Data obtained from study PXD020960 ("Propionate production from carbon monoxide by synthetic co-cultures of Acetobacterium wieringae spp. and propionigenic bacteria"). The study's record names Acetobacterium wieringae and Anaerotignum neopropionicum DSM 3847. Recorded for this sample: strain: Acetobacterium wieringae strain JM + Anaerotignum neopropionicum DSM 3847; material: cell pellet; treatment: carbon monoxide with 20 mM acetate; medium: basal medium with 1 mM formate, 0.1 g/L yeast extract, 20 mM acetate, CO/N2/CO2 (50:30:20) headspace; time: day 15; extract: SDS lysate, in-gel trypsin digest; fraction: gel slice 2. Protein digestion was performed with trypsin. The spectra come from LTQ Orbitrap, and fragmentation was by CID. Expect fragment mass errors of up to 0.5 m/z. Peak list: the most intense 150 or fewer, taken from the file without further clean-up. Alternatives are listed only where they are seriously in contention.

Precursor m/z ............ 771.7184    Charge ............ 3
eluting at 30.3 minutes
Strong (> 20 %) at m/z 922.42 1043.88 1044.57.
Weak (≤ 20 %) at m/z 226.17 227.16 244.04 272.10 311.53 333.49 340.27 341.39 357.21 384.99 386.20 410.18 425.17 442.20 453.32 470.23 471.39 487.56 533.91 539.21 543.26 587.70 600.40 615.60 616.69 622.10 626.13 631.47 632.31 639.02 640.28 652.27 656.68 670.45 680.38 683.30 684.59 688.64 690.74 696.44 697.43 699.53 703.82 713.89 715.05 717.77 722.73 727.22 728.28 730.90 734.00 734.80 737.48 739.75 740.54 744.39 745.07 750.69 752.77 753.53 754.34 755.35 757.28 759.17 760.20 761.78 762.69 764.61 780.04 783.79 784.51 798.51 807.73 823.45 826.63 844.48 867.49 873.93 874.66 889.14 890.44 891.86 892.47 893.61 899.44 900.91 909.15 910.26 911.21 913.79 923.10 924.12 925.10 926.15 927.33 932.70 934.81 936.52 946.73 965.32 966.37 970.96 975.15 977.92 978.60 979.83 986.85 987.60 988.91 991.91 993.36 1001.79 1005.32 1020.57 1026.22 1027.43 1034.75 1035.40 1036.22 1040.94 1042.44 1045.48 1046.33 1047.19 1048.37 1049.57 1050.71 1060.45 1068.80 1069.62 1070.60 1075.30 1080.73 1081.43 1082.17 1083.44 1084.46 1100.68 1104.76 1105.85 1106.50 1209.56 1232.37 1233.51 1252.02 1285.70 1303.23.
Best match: IINEPTSAALAYGLDNEHEQK
Chance of being right: 90%
Modified residues: none; Monoisotopic mass: 2312.1285 Da; Mass error: +2.1 ppm; Matched intensity: 49%; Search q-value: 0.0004; Protein: Chaperone protein DnaK (dnaK, A0A136WDK1); Protein positions: 144-164; Taxon: Anaerotignum neopropionicum; Order not fixed by the main ion series: P5-K21
Annotation: 470.23 b4 | 471.39 b4 iso1 | 696.44 y19^3+ | 734.00 y20^3+ | 922.42 y17^2+ | 986.85 y18^2+ | 1043.88 y19^2+ | 1100.68 y20^2+